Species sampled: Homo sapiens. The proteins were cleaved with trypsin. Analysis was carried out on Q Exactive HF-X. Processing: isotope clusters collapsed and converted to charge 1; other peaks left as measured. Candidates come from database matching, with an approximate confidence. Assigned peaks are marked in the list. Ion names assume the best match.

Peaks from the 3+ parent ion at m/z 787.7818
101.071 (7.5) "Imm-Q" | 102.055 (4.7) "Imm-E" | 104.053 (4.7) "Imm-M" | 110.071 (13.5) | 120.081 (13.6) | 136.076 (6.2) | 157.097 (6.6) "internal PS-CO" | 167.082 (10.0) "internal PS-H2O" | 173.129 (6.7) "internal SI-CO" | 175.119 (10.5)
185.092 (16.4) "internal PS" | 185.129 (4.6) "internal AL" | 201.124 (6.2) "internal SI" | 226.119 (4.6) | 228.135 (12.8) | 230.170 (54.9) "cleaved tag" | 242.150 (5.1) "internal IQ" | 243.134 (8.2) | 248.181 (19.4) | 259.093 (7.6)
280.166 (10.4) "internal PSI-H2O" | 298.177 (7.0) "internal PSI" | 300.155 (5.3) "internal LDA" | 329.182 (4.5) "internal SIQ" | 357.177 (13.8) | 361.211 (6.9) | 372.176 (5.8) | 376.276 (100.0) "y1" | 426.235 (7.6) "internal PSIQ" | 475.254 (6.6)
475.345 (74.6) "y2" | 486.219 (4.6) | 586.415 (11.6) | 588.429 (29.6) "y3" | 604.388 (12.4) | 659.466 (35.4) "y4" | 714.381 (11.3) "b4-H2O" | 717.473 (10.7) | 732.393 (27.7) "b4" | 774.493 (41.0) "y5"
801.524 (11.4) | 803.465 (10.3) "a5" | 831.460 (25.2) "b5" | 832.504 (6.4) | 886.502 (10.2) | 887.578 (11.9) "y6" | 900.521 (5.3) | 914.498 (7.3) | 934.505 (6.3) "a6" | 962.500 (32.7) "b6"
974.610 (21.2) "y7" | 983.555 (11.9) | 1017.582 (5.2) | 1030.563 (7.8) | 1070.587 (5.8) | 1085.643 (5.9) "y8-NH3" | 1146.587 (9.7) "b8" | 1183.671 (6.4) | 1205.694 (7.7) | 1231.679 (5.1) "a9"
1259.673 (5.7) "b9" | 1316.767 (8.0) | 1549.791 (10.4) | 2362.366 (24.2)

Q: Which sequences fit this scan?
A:
  MNK(tmt)EVMPSIQSLDALVK(tmt) (confident, 99%)